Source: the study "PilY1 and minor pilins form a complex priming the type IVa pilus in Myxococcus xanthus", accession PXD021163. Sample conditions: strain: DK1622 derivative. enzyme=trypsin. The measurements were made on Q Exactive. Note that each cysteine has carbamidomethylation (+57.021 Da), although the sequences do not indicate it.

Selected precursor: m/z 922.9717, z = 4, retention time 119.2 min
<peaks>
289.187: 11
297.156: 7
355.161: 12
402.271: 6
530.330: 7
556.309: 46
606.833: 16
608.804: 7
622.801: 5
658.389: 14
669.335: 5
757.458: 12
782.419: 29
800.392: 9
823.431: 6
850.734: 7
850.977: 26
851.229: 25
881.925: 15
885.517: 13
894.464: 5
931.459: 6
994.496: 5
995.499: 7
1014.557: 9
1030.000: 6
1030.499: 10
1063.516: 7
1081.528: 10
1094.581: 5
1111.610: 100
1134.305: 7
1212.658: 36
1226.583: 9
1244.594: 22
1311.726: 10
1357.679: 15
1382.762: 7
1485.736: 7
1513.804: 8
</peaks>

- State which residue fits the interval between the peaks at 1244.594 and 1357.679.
  The residue mass of leucine or isoleucine (L/I) is 113.084, which matches the gap of 113.085.

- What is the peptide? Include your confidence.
  FVDLHGLPDSYLQNYVQSVMAVTPEQVQQLAAK (99%)

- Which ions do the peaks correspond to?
  289.187 (y3+), 355.161 (internal PEQ), 402.271 (y4+), 530.330 (y5+), 556.309 (y10++), 606.833 (y11++), 622.801 (b11++), 658.389 (y6+), 669.335 (b6+), 757.458 (y7+), 782.419 (b7+), 800.392 (b14++), 881.925 (b15++), 885.517 (y8+), 931.459 (b16++), 994.496 (b9+), 1014.557 (y9+), 1030.000 (b18-H2O++), 1030.499 (b18-NH3++), 1063.516 (b10-H2O+), 1081.528 (b10+), 1094.581 (y10-NH3+), 1111.610 (y10+), 1212.658 (y11+), 1226.583 (b11-H2O+), 1244.594 (b11+), 1311.726 (y12+), 1357.679 (b12+), 1382.762 (y13+), 1485.736 (b13+), 1513.804 (y14+)

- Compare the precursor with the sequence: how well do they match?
  Error -0.8 ppm vs. calculated m/z 922.9724.

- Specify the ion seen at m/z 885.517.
  Ion y8+ is the peak at m/z 885.517: the last 8 residues (QVQQLAAK), charge 1+.